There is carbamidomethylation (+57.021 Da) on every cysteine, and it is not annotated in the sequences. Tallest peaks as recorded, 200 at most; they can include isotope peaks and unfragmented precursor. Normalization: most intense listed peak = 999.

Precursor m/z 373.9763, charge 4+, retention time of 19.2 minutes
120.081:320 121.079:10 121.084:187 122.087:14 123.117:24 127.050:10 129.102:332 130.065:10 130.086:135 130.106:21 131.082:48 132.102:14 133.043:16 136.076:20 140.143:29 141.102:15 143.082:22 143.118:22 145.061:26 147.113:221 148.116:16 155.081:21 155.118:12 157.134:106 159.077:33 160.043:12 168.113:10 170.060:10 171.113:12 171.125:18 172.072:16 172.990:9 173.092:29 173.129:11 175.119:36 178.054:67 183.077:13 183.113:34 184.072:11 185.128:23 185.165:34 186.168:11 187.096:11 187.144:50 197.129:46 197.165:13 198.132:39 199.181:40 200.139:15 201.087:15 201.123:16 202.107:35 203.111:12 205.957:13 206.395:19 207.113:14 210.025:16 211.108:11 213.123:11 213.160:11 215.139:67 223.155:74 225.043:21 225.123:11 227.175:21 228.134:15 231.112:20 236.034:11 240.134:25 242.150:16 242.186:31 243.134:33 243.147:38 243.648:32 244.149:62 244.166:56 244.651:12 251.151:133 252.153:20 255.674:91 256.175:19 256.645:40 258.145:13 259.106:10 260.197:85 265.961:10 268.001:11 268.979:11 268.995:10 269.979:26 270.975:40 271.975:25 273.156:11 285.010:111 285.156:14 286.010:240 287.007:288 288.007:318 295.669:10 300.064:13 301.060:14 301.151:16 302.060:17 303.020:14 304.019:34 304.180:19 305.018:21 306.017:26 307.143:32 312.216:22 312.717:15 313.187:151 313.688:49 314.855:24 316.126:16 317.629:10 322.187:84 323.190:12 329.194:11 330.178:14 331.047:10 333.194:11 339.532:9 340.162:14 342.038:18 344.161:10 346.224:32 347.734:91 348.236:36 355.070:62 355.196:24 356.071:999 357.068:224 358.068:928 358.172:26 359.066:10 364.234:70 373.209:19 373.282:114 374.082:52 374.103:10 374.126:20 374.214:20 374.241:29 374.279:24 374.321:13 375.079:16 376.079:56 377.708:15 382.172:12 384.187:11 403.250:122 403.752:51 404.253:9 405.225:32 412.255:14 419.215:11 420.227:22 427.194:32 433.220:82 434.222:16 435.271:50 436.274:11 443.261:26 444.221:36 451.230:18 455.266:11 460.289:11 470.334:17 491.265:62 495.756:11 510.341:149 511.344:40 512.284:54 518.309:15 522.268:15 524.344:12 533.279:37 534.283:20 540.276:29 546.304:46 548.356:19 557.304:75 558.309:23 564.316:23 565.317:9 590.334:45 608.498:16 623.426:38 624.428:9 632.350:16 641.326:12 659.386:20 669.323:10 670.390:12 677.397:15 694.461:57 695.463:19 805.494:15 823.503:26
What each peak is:
ion	m/z
y1-H2O	129.102
y1	147.113
y4	510.341
y1-NH3	130.086
y7-H2O²⁺	403.250
y4²⁺	255.674
y6²⁺	347.734
y2	260.197
b6	557.304
y6	694.461
y7-H2O²⁺ 13C	403.752
y3²⁺	187.144
y4 13C	511.344
y5	623.426
y6²⁺ 13C	348.236
b2	242.186
b6-NH3	540.276
b5	443.261
y7	823.503
b6 13C	558.309
y5²⁺	312.216
y1-H2O 13C	130.106
y6 13C	695.463
y4²⁺ 13C	256.175
y1 13C	148.116
y7-H2O	805.494
b3-H2O²⁺	141.102
y5²⁺ 13C	312.717
y7²⁺	412.255
b7	670.390
y8-NH3²⁺	460.289
y5 13C	624.428
y7-H2O²⁺ 13C2	404.253
Peptide call: LKGSGNLEAIHIIK (0.99)
Modified residues: none
Formula: C67H117N19O19
Share of listed intensity explained: 20%
From protein: T-complex protein 1 subunit beta (CCT2, P78371)
Protein positions: 190-203
Taxon: Homo sapiens
Order not shown by the fragments: L1-K2, G3-G5

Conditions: The sample derives from Homo sapiens. Conditions of this sample: material: oocyte (single cell); time: germinal vesicle stage; treatment: none (immature). The sample was digested using trypsin. Run on Q Exactive HF, fragmented with HCD.